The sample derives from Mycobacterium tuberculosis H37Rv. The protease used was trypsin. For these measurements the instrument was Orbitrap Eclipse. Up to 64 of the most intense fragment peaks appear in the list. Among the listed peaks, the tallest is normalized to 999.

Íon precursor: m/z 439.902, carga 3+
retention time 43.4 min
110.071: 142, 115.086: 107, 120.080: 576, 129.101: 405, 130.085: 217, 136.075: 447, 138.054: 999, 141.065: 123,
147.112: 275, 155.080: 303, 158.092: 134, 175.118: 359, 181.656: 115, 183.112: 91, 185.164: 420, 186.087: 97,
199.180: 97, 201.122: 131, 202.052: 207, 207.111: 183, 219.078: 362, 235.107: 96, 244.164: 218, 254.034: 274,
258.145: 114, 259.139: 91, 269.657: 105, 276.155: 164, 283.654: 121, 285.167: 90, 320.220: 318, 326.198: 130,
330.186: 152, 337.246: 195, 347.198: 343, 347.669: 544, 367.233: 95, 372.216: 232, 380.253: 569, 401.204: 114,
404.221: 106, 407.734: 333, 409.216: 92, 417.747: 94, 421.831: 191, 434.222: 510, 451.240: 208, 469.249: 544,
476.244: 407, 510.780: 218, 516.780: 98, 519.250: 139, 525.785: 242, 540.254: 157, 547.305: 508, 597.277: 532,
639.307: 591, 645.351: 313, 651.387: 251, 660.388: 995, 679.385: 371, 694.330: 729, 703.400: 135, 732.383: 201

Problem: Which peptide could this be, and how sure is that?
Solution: AGRPSPLYEATR
Certainty: secure

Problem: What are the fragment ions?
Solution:
- y5, 639.31
- b5, 469.25
- parent-NH3^3, 434.22
- Imm-Y, 136.08
- y4, 476.24
- b7, 679.39
- y1, 175.12
- a7, 651.39
- b5-H2O, 451.24
- y1-NH3, 158.09
- b6^2, 283.65
- y2-NH3, 259.14
- b3, 285.17

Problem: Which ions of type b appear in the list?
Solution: b3, b5, b6 and b7.